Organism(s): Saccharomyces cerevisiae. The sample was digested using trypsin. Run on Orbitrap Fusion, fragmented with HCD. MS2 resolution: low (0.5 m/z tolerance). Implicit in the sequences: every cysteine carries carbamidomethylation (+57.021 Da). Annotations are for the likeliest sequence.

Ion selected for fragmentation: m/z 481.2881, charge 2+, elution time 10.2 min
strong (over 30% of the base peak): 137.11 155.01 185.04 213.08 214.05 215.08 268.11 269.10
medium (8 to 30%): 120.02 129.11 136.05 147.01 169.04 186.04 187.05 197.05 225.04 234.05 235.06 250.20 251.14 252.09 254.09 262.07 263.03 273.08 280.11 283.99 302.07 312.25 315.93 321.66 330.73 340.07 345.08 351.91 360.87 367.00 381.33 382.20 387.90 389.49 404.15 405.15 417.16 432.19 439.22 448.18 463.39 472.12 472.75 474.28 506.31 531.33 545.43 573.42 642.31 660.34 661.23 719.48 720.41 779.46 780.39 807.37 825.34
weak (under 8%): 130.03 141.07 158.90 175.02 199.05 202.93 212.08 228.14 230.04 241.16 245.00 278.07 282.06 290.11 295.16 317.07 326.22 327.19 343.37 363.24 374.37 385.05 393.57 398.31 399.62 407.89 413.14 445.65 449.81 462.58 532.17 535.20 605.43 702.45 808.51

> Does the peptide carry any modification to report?
Yes, as follows: a heavy SILAC label on R1 and a heavy SILAC label on K8.

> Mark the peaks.
- 155.01: y1
- 302.07: y2
- 545.43: y5
- 280.11: b2
- 417.16: b3
- 474.28: b4
- 573.42: b5
- 660.34: b6
- 807.37: b7
- 137.11: y1-H2O
- 262.07: b2-H2O
- 642.31: b6-H2O
- 472.12: precursor-H2O(2+)
- 120.02: immonium F
- 808.51: b7+i

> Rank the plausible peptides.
{"R(+10)LHGVSFK(+8)": 0.99}

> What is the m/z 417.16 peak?
Assignment for m/z 417.16: b3, i.e. the first 3 residues (RLH), charge 1+.